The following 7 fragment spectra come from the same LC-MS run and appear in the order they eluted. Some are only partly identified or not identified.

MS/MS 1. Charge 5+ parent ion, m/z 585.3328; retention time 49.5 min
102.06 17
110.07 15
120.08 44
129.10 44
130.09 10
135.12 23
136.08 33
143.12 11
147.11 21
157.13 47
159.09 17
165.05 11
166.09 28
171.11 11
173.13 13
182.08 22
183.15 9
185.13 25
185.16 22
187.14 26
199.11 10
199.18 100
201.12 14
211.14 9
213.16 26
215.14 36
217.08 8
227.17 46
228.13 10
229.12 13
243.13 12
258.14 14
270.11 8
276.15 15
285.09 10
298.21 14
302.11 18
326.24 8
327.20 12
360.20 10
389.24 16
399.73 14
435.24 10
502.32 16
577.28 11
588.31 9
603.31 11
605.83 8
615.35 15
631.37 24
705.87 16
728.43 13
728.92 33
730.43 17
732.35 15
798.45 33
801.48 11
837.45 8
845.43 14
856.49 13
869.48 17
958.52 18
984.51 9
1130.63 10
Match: LLALSQEHKFPTVPTKSELAVEILEK picked at isotope +2
Reliability: likely, 70%
Also possible: LLALSQ(deam)EHKFPTVPTKSELAVEILEK picked at isotope +1 (long shot, 15%)
A deamidated peptide is hard to tell from a heavier isotope of the unmodified one.
Interpreted peaks for the first candidate:
102.06 17 [E immonium]
110.07 15 [H immonium]
120.08 44 [F immonium]
129.10 44 [y1-H2O]
130.09 10 [y1-NH3]
135.12 23 [?]
136.08 33 [?]
143.12 11 [?]
147.11 21 [y1]
157.13 47 [?]
159.09 17 [?]
165.05 11 [?]
166.09 28 [?]
171.11 11 [?]
173.13 13 [?]
182.08 22 [?]
183.15 9 [?]
185.13 25 [?]
185.16 22 [?]
187.14 26 [?]
199.11 10 [?]
199.18 100 [a2]
201.12 14 [?]
211.14 9 [?]
213.16 26 [?]
215.14 36 [?]
217.08 8 [?]
227.17 46 [b2]
228.13 10 [?]
229.12 13 [?]
243.13 12 [?]
258.14 14 [y2-H2O]
270.11 8 [?]
276.15 15 [y2]
285.09 10 [?]
298.21 14 [b3]
302.11 18 [?]
326.24 8 [?]
327.20 12 [internal-PTK]
360.20 10 [?]
389.24 16 [y3]
399.73 14 [?]
435.24 10 [?]
502.32 16 [y4]
577.28 11 [?]
588.31 9 [?]
603.31 11 [?]
605.83 8 [?]
615.35 15 [?]
631.37 24 [y5]
705.87 16 [?]
728.43 13 [?]
728.92 33 [y13++]
730.43 17 [y6]
732.35 15 [?]
798.45 33 [?]
801.48 11 [y7]
837.45 8 [y22+++]
845.43 14 [?]
856.49 13 [?]
869.48 17 [?]
958.52 18 [?]
984.51 9 [?]
1130.63 10 [y10]

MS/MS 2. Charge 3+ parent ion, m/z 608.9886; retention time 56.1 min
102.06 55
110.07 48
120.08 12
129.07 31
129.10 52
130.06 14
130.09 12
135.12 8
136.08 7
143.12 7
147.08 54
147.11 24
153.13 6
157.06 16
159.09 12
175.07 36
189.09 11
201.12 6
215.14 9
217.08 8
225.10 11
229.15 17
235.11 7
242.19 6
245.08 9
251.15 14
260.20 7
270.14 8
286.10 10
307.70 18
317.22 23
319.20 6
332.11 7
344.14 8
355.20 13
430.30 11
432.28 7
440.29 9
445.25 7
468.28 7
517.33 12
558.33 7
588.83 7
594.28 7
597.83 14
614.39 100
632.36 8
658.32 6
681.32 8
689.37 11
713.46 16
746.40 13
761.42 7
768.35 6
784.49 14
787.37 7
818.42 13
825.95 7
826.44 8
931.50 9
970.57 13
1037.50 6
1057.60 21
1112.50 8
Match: SSEDVLHSWAVPSLGLK
Reliability: near certain, 99%
Chemical formula: C82H129N21O26
Calculated monoisotopic mass: 1823.9418 Da
Cleavage: one end was not made by the enzyme
Order not fixed by the main ion series: D4-L6
Interpreted peaks:
102.06 55 [E immonium]
110.07 48 [H immonium]
120.08 12 [?]
129.07 31 [?]
129.10 52 [y1-H2O]
130.06 14 [?]
130.09 12 [y1-NH3]
135.12 8 [?]
136.08 7 [?]
143.12 7 [?]
147.08 54 [a2]
147.11 24 [y1]
153.13 6 [?]
157.06 16 [b2-H2O]
159.09 12 [W immonium]
175.07 36 [b2]
189.09 11 [internal-SE-CO]
201.12 6 [internal-SL]
215.14 9 [?]
217.08 8 [internal-SE]
225.10 11 [internal-HS]
229.15 17 [?]
235.11 7 [?]
242.19 6 [y2-H2O]
245.08 9 [internal-ED]
251.15 14 [internal-LH]
260.20 7 [y2]
270.14 8 [?]
286.10 10 [b3-H2O]
307.70 18 [y6++]
317.22 23 [y3]
319.20 6 [?]
332.11 7 [internal-SED]
344.14 8 [internal-EDV]
355.20 13 [internal-AVPS]
430.30 11 [y4]
432.28 7 [?]
440.29 9 [?]
445.25 7 [?]
468.28 7 [internal-PSLGL]
517.33 12 [y5]
558.33 7 [?]
588.83 7 [y11-H2O++]
594.28 7 [?]
597.83 14 [y11++]
614.39 100 [y6]
632.36 8 [?]
658.32 6 [?]
681.32 8 [?]
689.37 11 [?]
713.46 16 [y7]
746.40 13 [?]
761.42 7 [y14++]
768.35 6 [b7]
784.49 14 [y8]
787.37 7 [?]
818.42 13 [?]
825.95 7 [y15++]
826.44 8 [y15++ 13C]
931.50 9 [?]
970.57 13 [y9]
1037.50 6 [?]
1057.60 21 [y10]
1112.50 8 [b10]

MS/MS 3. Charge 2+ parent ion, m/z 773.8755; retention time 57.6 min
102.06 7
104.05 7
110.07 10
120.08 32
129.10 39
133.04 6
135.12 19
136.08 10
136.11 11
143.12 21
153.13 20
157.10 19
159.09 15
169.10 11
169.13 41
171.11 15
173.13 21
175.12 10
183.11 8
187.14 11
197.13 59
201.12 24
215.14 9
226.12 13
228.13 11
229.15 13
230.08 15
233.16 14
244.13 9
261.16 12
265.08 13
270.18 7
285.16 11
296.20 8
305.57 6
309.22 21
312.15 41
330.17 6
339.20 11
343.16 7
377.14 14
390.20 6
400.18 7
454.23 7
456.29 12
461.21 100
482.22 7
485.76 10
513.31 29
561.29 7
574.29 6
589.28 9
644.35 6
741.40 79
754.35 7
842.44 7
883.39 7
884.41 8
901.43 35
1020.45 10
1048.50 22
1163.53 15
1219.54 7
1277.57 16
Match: VGINDFC(cam)PMGFGVK(+6)
Reliability: near certain, 99%
Chemical formula: C63[13C]6H105N17O19S2
Calculated monoisotopic mass: 1545.7415 Da
Order not fixed by the main ion series: V1-G2, G12-V13
Interpreted peaks:
102.06 7 [?]
104.05 7 [M immonium]
110.07 10 [?]
120.08 32 [F immonium]
129.10 39 [a2]
133.04 6 [C(cam) immonium]
135.12 19 [y1-H2O]
136.08 10 [?]
136.11 11 [y1-NH3]
143.12 21 [?]
153.13 20 [y1]
157.10 19 [b2]
159.09 15 [?]
169.10 11 [?]
169.13 41 [?]
171.11 15 [?]
173.13 21 [?]
175.12 10 [?]
183.11 8 [?]
187.14 11 [?]
197.13 59 [?]
201.12 24 [?]
215.14 9 [?]
226.12 13 [?]
228.13 11 [?]
229.15 13 [?]
230.08 15 [?]
233.16 14 [?]
244.13 9 [?]
261.16 12 [?]
265.08 13 [?]
270.18 7 [b3]
285.16 11 [internal-GIN]
296.20 8 [?]
305.57 6 [?]
309.22 21 [y3]
312.15 41 [?]
330.17 6 [?]
339.20 11 [?]
343.16 7 [internal-IND]
377.14 14 [internal-NDF]
390.20 6 [?]
400.18 7 [internal-GIND]
454.23 7 [?]
456.29 12 [y4]
461.21 100 [?]
482.22 7 [b5-NH3]
485.76 10 [?]
513.31 29 [y5]
561.29 7 [?]
574.29 6 [?]
589.28 9 [internal-PMGFGV]
644.35 6 [y6]
741.40 79 [y7]
754.35 7 [?]
842.44 7 [?]
883.39 7 [?]
884.41 8 [y8-NH3]
901.43 35 [y8]
1020.45 10 [?]
1048.50 22 [y9]
1163.53 15 [y10]
1219.54 7 [?]
1277.57 16 [y11]

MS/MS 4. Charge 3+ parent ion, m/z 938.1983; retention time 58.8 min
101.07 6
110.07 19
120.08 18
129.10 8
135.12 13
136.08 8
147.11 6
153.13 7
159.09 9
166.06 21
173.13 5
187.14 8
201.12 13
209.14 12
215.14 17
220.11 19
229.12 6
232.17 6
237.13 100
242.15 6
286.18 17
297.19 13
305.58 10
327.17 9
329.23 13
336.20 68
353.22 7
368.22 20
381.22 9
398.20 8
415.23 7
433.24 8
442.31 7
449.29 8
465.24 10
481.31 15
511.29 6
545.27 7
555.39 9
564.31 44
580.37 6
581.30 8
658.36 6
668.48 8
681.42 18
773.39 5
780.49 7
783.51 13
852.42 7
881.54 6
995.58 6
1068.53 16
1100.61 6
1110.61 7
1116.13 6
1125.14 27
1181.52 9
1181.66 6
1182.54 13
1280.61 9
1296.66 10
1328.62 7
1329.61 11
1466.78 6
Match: VHVIDPPK(+6)IILDGLDADNTVTVIAGSK(+6)
Reliability: near certain, 99%
Chemical formula: C113[13C]12H210N32O40
Calculated monoisotopic mass: 2811.5785 Da
Order not fixed by the main ion series: V1-H2, P6-D12, G13-L14, D15-A16, G25-S26
Interpreted peaks:
101.07 6 [?]
110.07 19 [H immonium]
120.08 18 [?]
129.10 8 [?]
135.12 13 [y1-H2O]
136.08 8 [?]
147.11 6 [?]
153.13 7 [y1]
159.09 9 [?]
166.06 21 [?]
173.13 5 [internal-TV-CO]
187.14 8 [?]
201.12 13 [internal-TV]
209.14 12 [a2]
215.14 17 [?]
220.11 19 [?]
229.12 6 [internal-ID]
232.17 6 [internal-PK(+6)]
237.13 100 [b2]
242.15 6 [internal-IAG]
286.18 17 [?]
297.19 13 [y3]
305.58 10 [?]
327.17 9 [?]
329.23 13 [internal-PPK(+6)]
336.20 68 [b3]
353.22 7 [?]
368.22 20 [y4]
381.22 9 [?]
398.20 8 [?]
415.23 7 [?]
433.24 8 [?]
442.31 7 [internal-PPK(+6)I]
449.29 8 [b4]
465.24 10 [internal-HVID]
481.31 15 [y5]
511.29 6 [?]
545.27 7 [?]
555.39 9 [internal-PPK(+6)II]
564.31 44 [b5]
580.37 6 [y6]
581.30 8 [?]
658.36 6 [?]
668.48 8 [internal-PPK(+6)IIL]
681.42 18 [y7]
773.39 5 [?]
780.49 7 [y8]
783.51 13 [?]
852.42 7 [?]
881.54 6 [y9]
995.58 6 [y10]
1068.53 16 [?]
1100.61 6 [?]
1110.61 7 [y11]
1116.13 6 [y22-H2O++]
1125.14 27 [y22++]
1181.52 9 [?]
1181.66 6 [?]
1182.54 13 [?]
1280.61 9 [?]
1296.66 10 [y13]
1328.62 7 [?]
1329.61 11 [?]
1466.78 6 [y15]

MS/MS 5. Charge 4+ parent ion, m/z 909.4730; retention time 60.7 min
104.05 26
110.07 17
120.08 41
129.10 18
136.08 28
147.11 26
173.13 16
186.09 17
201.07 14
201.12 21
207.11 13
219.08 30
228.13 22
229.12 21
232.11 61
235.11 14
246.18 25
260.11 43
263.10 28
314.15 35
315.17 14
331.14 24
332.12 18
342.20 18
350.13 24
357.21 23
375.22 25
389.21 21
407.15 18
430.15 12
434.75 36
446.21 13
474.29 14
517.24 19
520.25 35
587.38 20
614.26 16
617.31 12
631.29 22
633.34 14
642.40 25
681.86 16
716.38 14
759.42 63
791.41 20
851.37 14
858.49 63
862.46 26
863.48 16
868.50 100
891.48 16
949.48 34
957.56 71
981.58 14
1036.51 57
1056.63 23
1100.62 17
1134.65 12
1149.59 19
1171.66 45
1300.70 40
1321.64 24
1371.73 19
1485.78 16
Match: C(cam)VASNVYGMAQSVVNLSVHGPPTVSVLPEGPVHVK(+6)
Reliability: toss-up, 60%
Interpreted peaks:
104.05 26 [M immonium]
110.07 17 [H immonium]
120.08 41 [?]
129.10 18 [?]
136.08 28 [Y immonium]
147.11 26 [?]
173.13 16 [?]
186.09 17 [?]
201.07 14 [?]
201.12 21 [?]
207.11 13 [?]
219.08 30 [?]
228.13 22 [?]
229.12 21 [?]
232.11 61 [a2]
235.11 14 [?]
246.18 25 [?]
260.11 43 [b2]
263.10 28 [?]
314.15 35 [?]
315.17 14 [internal-QSV]
331.14 24 [b3]
332.12 18 [?]
342.20 18 [?]
350.13 24 [?]
357.21 23 [?]
375.22 25 [?]
389.21 21 [?]
407.15 18 [?]
430.15 12 [?]
434.75 36 [y8++]
446.21 13 [?]
474.29 14 [?]
517.24 19 [?]
520.25 35 [?]
587.38 20 [?]
614.26 16 [b6-NH3]
617.31 12 [internal-PEGPVH]
631.29 22 [b6]
633.34 14 [?]
642.40 25 [y6]
681.86 16 [?]
716.38 14 [?]
759.42 63 [?]
791.41 20 [?]
851.37 14 [b8]
858.49 63 [?]
862.46 26 [?]
863.48 16 [?]
868.50 100 [y8]
891.48 16 [?]
949.48 34 [?]
957.56 71 [?]
981.58 14 [y9]
1036.51 57 [?]
1056.63 23 [?]
1100.62 17 [?]
1134.65 12 [y22++]
1149.59 19 [?]
1171.66 45 [?]
1300.70 40 [?]
1321.64 24 [?]
1371.73 19 [?]
1485.78 16 [?]

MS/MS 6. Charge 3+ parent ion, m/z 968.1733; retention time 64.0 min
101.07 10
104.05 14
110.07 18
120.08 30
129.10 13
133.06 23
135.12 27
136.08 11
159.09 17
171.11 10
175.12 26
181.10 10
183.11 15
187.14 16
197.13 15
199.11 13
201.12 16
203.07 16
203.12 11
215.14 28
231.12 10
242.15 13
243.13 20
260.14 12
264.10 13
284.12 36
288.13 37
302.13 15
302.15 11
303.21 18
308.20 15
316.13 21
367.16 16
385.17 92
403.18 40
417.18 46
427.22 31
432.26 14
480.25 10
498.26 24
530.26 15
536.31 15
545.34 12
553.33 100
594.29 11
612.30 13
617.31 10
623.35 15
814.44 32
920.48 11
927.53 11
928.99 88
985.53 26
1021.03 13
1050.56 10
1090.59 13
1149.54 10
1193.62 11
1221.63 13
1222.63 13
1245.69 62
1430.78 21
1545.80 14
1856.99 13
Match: DSVTITWEIPTIDGGAPVNNYIIEKR picked at isotope +1
Reliability: near certain, 99%
Chemical formula: C130H205N33O42
Calculated monoisotopic mass: 2900.4920 Da
Order not fixed by the main ion series: D1-S2, W7-E8, P10-I12, G14-A16, P17-I22
Interpreted peaks:
101.07 10 [?]
104.05 14 [?]
110.07 18 [?]
120.08 30 [?]
129.10 13 [?]
133.06 23 [?]
135.12 27 [?]
136.08 11 [Y immonium]
159.09 17 [W immonium]
171.11 10 [internal-PT-CO]
175.12 26 [y1]
181.10 10 [internal-PT-H2O]
183.11 15 [internal-VT-H2O]
187.14 16 [internal-TI-CO]
197.13 15 [internal-PV]
199.11 13 [internal-PT]
201.12 16 [internal-VT]
203.07 16 [b2]
203.12 11 [?]
215.14 28 [internal-TI]
231.12 10 [?]
242.15 13 [?]
243.13 20 [internal-EI]
260.14 12 [internal-TW-CO]
264.10 13 [?]
284.12 36 [b3-H2O]
288.13 37 [internal-TW]
302.13 15 [b3]
302.15 11 [?]
303.21 18 [y2]
308.20 15 [?]
316.13 21 [internal-WE]
367.16 16 [?]
385.17 92 [b4-H2O]
403.18 40 [b4]
417.18 46 [internal-TWE]
427.22 31 [internal-PTID]
432.26 14 [y3]
480.25 10 [?]
498.26 24 [b5-H2O]
530.26 15 [internal-ITWE]
536.31 15 [?]
545.34 12 [y4]
553.33 100 [?]
594.29 11 [?]
612.30 13 [?]
617.31 10 [b6]
623.35 15 [y10++]
814.44 32 [?]
920.48 11 [y17-NH3++]
927.53 11 [?]
928.99 88 [y17++]
985.53 26 [y18++]
1021.03 13 [?]
1050.56 10 [?]
1090.59 13 [?]
1149.54 10 [?]
1193.62 11 [y21++]
1221.63 13 [?]
1222.63 13 [?]
1245.69 62 [y10]
1430.78 21 [y13]
1545.80 14 [y14]
1856.99 13 [y17]

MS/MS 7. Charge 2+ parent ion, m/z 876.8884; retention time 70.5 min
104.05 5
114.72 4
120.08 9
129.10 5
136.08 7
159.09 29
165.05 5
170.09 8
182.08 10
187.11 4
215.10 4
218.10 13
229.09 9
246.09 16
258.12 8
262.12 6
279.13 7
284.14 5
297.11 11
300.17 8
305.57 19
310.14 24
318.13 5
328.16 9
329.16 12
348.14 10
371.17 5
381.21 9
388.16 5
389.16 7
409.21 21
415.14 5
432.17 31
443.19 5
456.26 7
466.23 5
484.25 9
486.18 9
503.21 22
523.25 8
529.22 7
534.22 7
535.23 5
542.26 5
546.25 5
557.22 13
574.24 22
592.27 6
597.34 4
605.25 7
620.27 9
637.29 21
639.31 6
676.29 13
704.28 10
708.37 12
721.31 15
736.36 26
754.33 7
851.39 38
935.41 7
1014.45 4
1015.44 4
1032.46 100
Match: NMWAAFPPDVGGNVDY
Reliability: near certain, 99%
Chemical formula: C80H109N19O24S
Calculated monoisotopic mass: 1751.7614 Da
Cleavage: one end was not made by the enzyme
Order not fixed by the main ion series: N1-M2, P8-V14
Interpreted peaks:
104.05 5 [M immonium]
114.72 4 [?]
120.08 9 [F immonium]
129.10 5 [?]
136.08 7 [Y immonium]
159.09 29 [W immonium]
165.05 5 [?]
170.09 8 [?]
182.08 10 [y1]
187.11 4 [internal-DV-CO]
215.10 4 [internal-DV]
218.10 13 [a2]
229.09 9 [internal-GGN]
246.09 16 [b2]
258.12 8 [internal-WA]
262.12 6 [?]
279.13 7 [?]
284.14 5 [?]
297.11 11 [y2]
300.17 8 [?]
305.57 19 [?]
310.14 24 [internal-PPD]
318.13 5 [internal-MW]
328.16 9 [internal-VGGN]
329.16 12 [internal-WAA]
348.14 10 [?]
371.17 5 [?]
381.21 9 [?]
388.16 5 [?]
389.16 7 [internal-MWA]
409.21 21 [internal-PPDV]
415.14 5 [b3-NH3]
432.17 31 [b3]
443.19 5 [?]
456.26 7 [?]
466.23 5 [internal-PPDVG]
484.25 9 [?]
486.18 9 [b4-NH3]
503.21 22 [b4]
523.25 8 [internal-PPDVGG]
529.22 7 [?]
534.22 7 [?]
535.23 5 [?]
542.26 5 [?]
546.25 5 [a5]
557.22 13 [b5-NH3]
574.24 22 [b5]
592.27 6 [?]
597.34 4 [?]
605.25 7 [?]
620.27 9 [?]
637.29 21 [?]
639.31 6 [?]
676.29 13 [?]
704.28 10 [b6-NH3]
708.37 12 [?]
721.31 15 [b6]
736.36 26 [?]
754.33 7 [?]
851.39 38 [?]
935.41 7 [y9]
1014.45 4 [y10-H2O]
1015.44 4 [y10-NH3]
1032.46 100 [y10]

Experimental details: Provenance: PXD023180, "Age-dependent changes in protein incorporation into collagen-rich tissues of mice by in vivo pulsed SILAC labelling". Sample origin: Mus musculus. Bone/cartilage: DTT/IAA, 4 M GuHCl, trypsin; plasma and cryomilled skin: urea/SDS extraction, methanol/chloroform precipitation, trypsin; C18 SPE. Nano-LC (50 cm EASY-Spray, 60 min gradient) on Orbitrap Fusion Lumos or Q Exactive HF. Recorded for this sample: treatment: pulsed SILAC heavy lysine diet. Protein cleavage by trypsin. The experiment used HCD for fragmentation.